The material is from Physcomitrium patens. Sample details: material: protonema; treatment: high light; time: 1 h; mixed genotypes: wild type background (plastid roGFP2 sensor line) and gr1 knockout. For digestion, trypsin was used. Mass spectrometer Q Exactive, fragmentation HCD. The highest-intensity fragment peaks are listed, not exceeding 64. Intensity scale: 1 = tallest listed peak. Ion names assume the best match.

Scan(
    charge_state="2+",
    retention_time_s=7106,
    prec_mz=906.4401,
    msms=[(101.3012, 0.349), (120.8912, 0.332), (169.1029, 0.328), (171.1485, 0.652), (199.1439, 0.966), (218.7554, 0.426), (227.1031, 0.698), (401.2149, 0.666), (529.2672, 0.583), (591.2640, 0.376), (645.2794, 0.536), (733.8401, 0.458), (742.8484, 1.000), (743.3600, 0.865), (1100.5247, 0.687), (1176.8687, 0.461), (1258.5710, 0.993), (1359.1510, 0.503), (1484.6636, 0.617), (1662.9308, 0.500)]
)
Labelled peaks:
y3: 401.2149
y4: 529.2672
y6: 743.3600
y9: 1100.5247
y11: 1258.5710
y13: 1484.6636
y13++: 742.8484
b2: 199.1439
y13-H2O++: 733.8401
a2: 171.1485
int. EP: 227.1031
Best match: VVEPESAEDIVDQPER - 90%
Modifications: none; Monoisotopic mass: 1810.8585 Da; Error: +3.9 ppm; Share of listed intensity explained: 68%; Protein match: RNA helicase (LOC112279040, A0A2K1L2V1); Observed mass: 1810.866 Da; Order not fixed by the main ion series: P4-E5, S6-A7, E8-I10, V11-D12, P14-R16